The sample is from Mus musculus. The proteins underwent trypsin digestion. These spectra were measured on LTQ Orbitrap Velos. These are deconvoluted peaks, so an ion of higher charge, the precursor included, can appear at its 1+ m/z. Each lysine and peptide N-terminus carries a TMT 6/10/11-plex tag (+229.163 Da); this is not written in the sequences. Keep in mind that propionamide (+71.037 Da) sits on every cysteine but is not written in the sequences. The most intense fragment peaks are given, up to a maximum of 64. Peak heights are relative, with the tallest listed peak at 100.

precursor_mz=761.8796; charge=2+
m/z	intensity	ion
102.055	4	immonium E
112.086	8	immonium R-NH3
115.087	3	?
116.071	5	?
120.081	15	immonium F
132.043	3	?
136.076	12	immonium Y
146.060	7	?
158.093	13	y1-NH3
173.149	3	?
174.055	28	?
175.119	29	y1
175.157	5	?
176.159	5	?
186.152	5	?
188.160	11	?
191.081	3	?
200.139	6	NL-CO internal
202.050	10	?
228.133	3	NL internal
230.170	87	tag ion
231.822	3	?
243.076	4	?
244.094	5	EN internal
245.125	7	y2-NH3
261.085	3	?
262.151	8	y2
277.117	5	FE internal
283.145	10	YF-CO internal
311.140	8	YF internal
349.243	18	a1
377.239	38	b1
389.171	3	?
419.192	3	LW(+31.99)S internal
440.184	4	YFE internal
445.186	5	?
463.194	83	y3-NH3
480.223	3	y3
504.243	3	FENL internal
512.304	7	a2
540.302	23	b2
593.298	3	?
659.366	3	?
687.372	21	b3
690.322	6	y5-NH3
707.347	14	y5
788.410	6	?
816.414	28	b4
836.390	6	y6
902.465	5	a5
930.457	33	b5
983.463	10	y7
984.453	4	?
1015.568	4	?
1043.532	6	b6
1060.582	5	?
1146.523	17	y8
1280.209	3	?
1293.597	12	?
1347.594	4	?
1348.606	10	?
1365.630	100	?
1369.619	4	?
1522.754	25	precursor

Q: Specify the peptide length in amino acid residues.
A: Residues: 9.

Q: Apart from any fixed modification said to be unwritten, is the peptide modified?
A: Yes, it is modified: dioxidation on W7.

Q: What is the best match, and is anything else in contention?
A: FYFENLW(+31.99)SR
Conf.: high